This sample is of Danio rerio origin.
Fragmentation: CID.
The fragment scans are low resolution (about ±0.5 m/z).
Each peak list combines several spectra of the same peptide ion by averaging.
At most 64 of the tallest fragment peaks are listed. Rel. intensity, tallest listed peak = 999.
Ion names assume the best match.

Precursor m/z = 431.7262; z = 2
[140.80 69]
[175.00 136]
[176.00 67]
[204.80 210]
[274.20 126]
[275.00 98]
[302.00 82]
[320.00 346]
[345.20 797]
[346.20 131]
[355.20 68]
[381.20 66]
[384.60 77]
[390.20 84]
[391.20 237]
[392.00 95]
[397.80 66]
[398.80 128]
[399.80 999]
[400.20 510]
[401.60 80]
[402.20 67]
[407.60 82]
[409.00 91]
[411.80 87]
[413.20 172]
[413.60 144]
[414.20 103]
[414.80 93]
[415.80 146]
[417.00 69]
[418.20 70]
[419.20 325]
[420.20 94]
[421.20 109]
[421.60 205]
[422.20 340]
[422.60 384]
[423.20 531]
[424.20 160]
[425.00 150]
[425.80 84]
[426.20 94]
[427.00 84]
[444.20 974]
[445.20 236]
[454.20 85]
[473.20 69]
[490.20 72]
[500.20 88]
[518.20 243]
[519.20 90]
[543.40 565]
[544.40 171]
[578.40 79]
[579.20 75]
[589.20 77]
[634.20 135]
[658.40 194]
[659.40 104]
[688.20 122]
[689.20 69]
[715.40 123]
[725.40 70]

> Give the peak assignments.
y4	444.20
y3	345.20
y5	543.40
precursor-H2O²⁺	422.60
b3	320.00
b4	419.20
b5	518.20
y4+i	445.20
y6	658.40
y5+i	544.40
y1	175.00
y2	274.20
y7	715.40
b7	688.20
y6+i	659.40
b4+i	420.20
b5+i	519.20
b5-H2O	500.20
b3-H2O	302.00
b6	589.20
a5	490.20
b7+i	689.20

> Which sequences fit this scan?
M(ox)GDVVAVR - very high, 99%

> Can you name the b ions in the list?
b3, b4, b5, b6 and b7.

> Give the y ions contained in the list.
y1, y2, y3, y4, y5, y6 and y7.

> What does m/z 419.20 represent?
m/z 419.20: b4, the first 4 residues (MGDV), charge 1+.